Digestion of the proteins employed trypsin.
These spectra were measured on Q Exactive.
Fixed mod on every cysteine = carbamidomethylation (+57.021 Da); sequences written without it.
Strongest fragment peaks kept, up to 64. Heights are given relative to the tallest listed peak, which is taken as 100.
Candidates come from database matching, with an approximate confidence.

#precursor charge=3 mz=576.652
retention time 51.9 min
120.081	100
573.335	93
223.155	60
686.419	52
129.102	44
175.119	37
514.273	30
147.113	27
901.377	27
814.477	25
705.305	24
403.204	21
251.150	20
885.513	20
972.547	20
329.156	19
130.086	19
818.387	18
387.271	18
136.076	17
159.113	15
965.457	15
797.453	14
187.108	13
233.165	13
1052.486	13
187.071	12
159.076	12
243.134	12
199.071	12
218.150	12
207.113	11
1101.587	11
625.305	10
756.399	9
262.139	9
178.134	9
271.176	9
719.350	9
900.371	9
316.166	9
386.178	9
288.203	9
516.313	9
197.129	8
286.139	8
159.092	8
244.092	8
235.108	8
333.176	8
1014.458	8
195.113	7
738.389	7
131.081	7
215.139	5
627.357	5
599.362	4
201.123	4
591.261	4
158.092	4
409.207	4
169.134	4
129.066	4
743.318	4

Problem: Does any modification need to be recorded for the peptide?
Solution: No modification to report.

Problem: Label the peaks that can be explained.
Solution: y1-NH3+ at 158.09, y1+ at 175.12, y2-NH3+ at 271.18, internal GEV at 286.14, y2+ at 288.20, b3+ at 329.16, b4+ at 386.18, y3+ at 387.27, b5+ at 514.27, y4+ at 516.31, y5+ at 573.34, a6+ at 599.36, b6+ at 627.36, y6+ at 686.42, b7-H2O+ at 738.39, b7+ at 756.40, y7-NH3+ at 797.45, y7+ at 814.48, y8+ at 885.51, y9+ at 972.55, y10+ at 1101.59

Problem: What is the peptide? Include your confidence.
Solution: RGDGKIESAQLGEVLR - 99%